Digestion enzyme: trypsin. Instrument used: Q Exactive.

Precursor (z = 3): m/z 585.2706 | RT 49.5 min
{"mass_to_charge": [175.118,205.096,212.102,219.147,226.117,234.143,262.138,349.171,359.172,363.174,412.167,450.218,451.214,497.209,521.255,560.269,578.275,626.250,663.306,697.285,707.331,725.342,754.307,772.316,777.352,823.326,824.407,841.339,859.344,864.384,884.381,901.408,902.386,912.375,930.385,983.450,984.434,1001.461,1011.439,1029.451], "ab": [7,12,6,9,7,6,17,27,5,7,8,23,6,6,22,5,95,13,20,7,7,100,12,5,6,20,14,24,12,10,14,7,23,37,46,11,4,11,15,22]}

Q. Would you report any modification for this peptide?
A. No modification to report.

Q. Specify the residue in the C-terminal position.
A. Lysine (K)

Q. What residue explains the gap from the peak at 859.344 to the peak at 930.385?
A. The step is 71.041; alanine (A) has residue mass 71.037 and matches it.

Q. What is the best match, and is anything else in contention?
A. EGGDREAGSAVFGATSDK
Match confidence: 99%
Not ruled out: none

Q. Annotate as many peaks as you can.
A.
725.342  y7
578.275  y6
930.385  b10
912.375  b10-18
349.171  y3
841.339  b9-18
902.386  a10
450.218  y4
521.255  y5
1029.451  b11
262.138  y2
1011.439  b11-18
824.407  y8
626.250  b6-18
754.307  b8-18
859.344  b9
205.096  internal FG
1001.461  a11
363.174  y7^2+
697.285  b7-18
707.331  y7-18
497.209  b5-18
560.269  y6-18
772.316  b8